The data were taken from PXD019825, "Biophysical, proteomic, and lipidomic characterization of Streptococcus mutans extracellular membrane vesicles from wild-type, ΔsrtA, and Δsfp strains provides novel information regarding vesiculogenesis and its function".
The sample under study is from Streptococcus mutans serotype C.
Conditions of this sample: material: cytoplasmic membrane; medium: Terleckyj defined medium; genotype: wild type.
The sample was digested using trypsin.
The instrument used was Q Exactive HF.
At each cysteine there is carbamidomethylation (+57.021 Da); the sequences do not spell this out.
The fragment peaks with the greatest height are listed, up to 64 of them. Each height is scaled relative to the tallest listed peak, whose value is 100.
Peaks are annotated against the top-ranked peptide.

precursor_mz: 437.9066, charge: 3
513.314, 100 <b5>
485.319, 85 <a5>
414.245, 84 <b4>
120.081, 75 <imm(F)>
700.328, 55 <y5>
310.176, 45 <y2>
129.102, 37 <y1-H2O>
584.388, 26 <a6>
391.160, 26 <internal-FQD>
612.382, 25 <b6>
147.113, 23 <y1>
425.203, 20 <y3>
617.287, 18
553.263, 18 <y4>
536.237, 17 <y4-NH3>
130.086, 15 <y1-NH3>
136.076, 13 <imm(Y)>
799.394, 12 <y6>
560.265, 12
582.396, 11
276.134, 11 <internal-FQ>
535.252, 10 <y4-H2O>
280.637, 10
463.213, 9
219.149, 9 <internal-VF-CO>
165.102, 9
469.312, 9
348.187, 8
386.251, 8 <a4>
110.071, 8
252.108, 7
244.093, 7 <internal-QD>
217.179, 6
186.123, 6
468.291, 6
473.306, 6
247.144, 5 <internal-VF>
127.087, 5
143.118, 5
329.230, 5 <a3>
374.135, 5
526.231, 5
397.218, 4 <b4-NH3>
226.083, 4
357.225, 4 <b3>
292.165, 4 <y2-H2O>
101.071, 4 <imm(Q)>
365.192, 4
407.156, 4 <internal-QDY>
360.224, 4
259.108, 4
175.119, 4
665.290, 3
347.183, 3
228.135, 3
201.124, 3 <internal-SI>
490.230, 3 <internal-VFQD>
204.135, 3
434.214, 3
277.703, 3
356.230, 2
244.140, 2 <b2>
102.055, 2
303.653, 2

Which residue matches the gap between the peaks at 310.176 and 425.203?
For a gap of 115.027, the match is aspartate (D), with residue mass 115.027.

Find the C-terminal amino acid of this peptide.
K = lysine.

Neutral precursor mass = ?
A neutral mass of 1310.698 Da follows from (m/z − 1.00728) × 3.

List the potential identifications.
RSIGVVFQDYK - almost certain, 99%